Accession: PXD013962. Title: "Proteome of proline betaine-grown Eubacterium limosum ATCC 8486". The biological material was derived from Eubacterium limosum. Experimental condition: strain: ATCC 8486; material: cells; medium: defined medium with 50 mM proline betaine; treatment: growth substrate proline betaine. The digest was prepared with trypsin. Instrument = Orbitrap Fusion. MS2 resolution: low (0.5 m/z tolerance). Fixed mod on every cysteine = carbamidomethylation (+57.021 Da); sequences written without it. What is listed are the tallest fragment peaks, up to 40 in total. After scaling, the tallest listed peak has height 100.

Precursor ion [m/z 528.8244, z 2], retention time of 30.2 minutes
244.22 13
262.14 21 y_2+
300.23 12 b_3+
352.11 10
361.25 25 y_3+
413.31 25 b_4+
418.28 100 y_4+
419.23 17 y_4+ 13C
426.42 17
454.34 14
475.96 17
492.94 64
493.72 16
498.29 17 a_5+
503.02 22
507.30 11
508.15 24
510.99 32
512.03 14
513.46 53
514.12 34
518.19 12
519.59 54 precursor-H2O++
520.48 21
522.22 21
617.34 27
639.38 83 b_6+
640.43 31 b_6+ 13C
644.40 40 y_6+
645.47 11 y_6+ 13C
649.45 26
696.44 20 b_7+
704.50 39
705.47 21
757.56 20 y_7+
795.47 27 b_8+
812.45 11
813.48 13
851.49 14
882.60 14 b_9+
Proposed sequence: ADIILLGVSR
Chance of being right: 0.99
Elemental formula: C47H85N13O14; Precursor mass error: +0.3 ppm; Backbone bonds with an ion: 6 of 9; Order taken from the database: A1-I3